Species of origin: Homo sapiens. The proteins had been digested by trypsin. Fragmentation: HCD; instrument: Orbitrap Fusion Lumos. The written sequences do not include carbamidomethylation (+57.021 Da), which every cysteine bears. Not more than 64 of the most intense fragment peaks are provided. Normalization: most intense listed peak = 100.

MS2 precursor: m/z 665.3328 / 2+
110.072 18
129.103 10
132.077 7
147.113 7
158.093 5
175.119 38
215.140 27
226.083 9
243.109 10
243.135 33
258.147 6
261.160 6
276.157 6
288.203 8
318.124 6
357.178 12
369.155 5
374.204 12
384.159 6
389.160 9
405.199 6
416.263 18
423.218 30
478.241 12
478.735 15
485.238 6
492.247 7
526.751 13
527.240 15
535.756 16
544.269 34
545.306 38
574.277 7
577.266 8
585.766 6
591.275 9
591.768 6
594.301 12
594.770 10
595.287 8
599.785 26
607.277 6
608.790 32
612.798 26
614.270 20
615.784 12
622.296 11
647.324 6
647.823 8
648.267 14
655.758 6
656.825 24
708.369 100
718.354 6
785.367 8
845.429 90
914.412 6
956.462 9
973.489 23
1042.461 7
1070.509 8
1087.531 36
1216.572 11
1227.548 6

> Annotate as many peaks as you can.
147.113 y1 +K
845.429 y7
423.218 y7(2+)
973.489 y8 +Q
1087.531 y9 +N
1216.572 y10 +E
608.790 y10(2+)
243.135 b2 +IE
357.178 b3 +N
485.238 b4 +Q
129.103 y1-H2O
956.462 y8-NH3
478.241 y8-H2O(2+)
478.735 y8-NH3(2+)
1070.509 y9-NH3
535.756 y9-NH3(2+)
599.785 y10-H2O(2+)
215.140 a2
656.825 precursor-NH3(2+)
243.109 NQ internal

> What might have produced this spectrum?
  IENQVAMSFYK: 0.99

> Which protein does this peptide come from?
Mis18-binding protein 1 (MIS18BP1, Q6P0N0), residues 754 to 764.

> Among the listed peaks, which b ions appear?
b2, b3 and b4.

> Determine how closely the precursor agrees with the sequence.
The calculated value is m/z 665.3290, and the resulting error is +5.7 ppm.